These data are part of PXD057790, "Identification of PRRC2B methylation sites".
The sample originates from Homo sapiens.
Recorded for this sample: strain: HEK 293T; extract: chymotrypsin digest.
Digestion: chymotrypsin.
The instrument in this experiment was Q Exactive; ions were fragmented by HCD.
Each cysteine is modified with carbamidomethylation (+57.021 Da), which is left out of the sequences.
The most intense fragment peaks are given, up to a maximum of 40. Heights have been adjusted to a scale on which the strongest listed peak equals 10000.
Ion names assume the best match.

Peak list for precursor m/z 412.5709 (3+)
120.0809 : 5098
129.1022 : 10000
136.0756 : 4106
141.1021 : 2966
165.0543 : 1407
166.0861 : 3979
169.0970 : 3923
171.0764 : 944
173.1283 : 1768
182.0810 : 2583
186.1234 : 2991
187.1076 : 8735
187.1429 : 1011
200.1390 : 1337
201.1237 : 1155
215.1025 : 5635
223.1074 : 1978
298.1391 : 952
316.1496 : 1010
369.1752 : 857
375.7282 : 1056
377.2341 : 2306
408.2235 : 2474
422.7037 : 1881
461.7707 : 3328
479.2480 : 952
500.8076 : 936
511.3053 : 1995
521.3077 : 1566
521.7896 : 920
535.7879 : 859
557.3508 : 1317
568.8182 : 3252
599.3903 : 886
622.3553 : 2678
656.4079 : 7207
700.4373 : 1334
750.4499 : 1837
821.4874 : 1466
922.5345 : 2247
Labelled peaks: y1 (166.0861); y2 (223.1074); y4 (408.2235); y5 (521.3077); y6 (622.3553); y7 (750.4499); y7 2+ (375.7282); y8 (821.4874); y9 (922.5345); y9 2+ (461.7707); y10 2+ (511.3053); y11 2+ (568.8182); b2 (215.1025); a2 (187.1076); internal VT-CO (173.1283); internal GK (186.1234); internal AK (200.1390); internal VT (201.1237); internal DVT-H2O (298.1391); internal DVT (316.1496); immonium F (120.0809)
Putative peptide: VDVTAKTIGKGF
Certainty: very high, 99%
Not ruled out: none found
Modifications: none | Chemical formula: C56H94N14O17 | Calculated monoisotopic mass: 1234.6921 Da | Precursor mass error: -1.0 ppm | Matched intensity: 55% | Observed mass: 1234.691 Da | Order not shown by the fragments: G9-K10